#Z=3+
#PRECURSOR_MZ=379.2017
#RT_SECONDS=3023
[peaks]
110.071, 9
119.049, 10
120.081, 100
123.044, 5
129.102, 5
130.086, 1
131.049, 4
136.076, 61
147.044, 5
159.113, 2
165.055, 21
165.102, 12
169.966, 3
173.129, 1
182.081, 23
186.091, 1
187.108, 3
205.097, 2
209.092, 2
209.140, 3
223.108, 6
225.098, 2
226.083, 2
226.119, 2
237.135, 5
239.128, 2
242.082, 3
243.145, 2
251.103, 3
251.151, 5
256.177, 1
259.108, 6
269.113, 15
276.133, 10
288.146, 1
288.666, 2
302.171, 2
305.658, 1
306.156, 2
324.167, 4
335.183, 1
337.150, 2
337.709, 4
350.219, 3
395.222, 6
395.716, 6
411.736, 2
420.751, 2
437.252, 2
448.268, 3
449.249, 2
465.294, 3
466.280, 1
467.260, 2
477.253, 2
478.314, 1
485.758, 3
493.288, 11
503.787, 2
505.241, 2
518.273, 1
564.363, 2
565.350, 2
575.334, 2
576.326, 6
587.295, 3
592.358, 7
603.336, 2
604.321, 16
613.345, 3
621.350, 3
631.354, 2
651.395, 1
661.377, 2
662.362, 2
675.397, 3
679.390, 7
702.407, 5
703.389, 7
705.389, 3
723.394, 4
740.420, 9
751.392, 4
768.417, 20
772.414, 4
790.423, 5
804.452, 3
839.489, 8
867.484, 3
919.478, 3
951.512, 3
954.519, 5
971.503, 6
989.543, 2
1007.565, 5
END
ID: FQNKIHVSY (prob. 99%)
Error: +0.9 ppm
Matched intensity: 59%
Cleavages seen: 6 of 8
From protein: Kinectin (KTN1, Q86UP2)
Location: 390-398
Precursor neutral mass: 1134.583 Da
Order not shown by the fragments: F1-Q2, N3-K4
Ions assigned:
- 182.081: y1
- 269.113: y2
- 505.241: y4
- 276.133: b2
- 518.273: b4
- 631.354: b5
- 768.417: b6
- 867.484: b7
- 954.519: b8
- 251.103: y2-H2O
- 971.503: y8-NH3
- 485.758: y8-H2O^2
- 259.108: b2-NH3
- 613.345: b5-H2O
- 751.392: b6-NH3
- 740.420: a6
- 839.489: a7
- 159.113: internal VS-CO
- 187.108: internal VS
- 209.140: internal HV-CO
- 237.135: internal HV
- 243.145: internal NK
- 251.151: internal IH
- 306.156: internal HVS-H2O
- 324.167: internal HVS
- 350.219: internal IHV
- 437.252: internal IHVS
- 478.314: internal KIHV
- 493.288: internal NKIH
- 110.071: imm. H
- 120.081: imm. F
- 136.076: imm. Y

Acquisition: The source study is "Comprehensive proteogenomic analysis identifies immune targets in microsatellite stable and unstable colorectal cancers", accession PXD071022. The sample was prepared from Homo sapiens. Sample conditions: material: primary tumor tissue (colon); clinical group: colorectal adenocarcinoma; extract: HLA class I peptides (W6/32 immunoprecipitation). The workflow contained no protease digestion step. Instrument: Orbitrap Ascend.